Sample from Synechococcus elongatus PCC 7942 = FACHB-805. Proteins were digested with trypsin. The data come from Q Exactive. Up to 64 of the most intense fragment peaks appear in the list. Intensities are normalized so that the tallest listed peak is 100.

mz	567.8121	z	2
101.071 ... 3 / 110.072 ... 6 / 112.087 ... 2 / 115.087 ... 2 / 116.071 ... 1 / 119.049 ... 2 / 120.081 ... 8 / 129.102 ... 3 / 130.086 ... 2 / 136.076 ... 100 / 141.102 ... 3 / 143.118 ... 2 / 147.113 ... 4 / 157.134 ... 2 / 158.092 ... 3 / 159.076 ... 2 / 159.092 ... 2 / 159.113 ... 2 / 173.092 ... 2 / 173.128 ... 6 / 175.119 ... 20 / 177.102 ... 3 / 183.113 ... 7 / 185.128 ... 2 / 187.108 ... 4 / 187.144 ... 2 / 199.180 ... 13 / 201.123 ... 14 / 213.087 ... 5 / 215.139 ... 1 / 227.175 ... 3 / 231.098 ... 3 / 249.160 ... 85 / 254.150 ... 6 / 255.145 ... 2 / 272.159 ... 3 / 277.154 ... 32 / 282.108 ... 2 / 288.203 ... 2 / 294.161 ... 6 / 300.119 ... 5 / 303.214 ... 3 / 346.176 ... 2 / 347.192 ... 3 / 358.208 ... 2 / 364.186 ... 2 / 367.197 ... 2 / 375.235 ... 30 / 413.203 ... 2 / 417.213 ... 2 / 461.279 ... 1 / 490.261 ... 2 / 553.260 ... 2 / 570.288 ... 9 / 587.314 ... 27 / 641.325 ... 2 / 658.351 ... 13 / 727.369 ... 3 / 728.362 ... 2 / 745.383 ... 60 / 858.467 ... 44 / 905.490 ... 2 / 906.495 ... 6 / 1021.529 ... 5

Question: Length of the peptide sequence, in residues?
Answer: Peptide length = 10 residues.

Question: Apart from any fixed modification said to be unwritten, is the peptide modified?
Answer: No, none.

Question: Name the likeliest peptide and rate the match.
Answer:
1. LYISAPDSLR, 0.99

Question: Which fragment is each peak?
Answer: R-NH3 immonium at 112.087, Y immonium at 136.076, y1-NH3 at 158.092, int(SA) at 159.076, int(IS-CO) at 173.128, y1 at 175.119, int(IS-H2O) at 183.113, int(IS) at 201.123, int(PD) at 213.087, a2 at 249.160, int(ISA-H2O) at 254.150, int(ISA) at 272.159, b2 at 277.154, int(PDS-H2O) at 282.108, y2 at 288.203, y5(2+) at 294.161, int(PDS) at 300.119, y3-NH3 at 358.208, y7-H2O(2+) at 364.186, y3 at 375.235, int(PDSL) at 413.203, y4 at 490.261, y5-NH3 at 570.288, y5 at 587.314, y6-NH3 at 641.325, y6 at 658.351, y7-H2O at 727.369, y7-NH3 at 728.362, y7 at 745.383, y8 at 858.467, y9 at 1021.529

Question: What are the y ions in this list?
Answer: y1, y2, y3, y4, y5, y6, y7, y8 and y9.

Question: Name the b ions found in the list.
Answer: b2.

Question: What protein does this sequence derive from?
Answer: Isoleucine--tRNA ligase (ileS, Q5N1G1, Synechococcus sp.), residues 747 to 756.